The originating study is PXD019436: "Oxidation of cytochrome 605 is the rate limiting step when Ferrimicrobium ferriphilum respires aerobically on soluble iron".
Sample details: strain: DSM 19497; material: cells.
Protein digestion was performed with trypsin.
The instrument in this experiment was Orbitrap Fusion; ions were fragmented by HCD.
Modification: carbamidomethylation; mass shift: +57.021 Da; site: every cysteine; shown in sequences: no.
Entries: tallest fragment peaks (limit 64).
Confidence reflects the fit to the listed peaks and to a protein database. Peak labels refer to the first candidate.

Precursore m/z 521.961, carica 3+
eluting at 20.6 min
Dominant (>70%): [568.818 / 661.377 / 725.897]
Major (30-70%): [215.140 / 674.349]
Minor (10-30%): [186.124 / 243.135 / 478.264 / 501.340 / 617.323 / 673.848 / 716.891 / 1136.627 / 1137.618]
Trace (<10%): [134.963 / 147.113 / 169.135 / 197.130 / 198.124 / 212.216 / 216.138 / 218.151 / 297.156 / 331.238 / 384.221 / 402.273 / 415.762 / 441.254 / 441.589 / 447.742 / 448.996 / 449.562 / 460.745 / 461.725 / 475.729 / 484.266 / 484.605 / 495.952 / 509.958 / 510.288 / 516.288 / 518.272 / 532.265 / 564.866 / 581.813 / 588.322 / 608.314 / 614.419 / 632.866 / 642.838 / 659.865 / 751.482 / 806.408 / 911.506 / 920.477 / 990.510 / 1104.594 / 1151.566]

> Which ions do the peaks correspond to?
y1: 147.11
y2: 218.15
y3: 331.24
y4: 402.27
y5: 501.34
y6: 614.42
y7: 751.48
y8: 911.51
y10: 1136.63
y10++: 568.82
y11++: 632.87
y12++: 661.38
y12+++: 441.25
y13++: 725.90
y13+++: 484.27
b2: 243.14
b8++: 475.73
b9++: 532.27
b10++: 581.81
b11++: 617.32
y8-NH3++: 447.74
y13-H2O++: 716.89
b11-H2O++: 608.31
a2: 215.14
precursor-NH3+++: 516.29
int(GK): 186.12
y12+++ M+1: 441.59

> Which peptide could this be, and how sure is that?
- IEGKPQCHIVALAK (very high, 99%)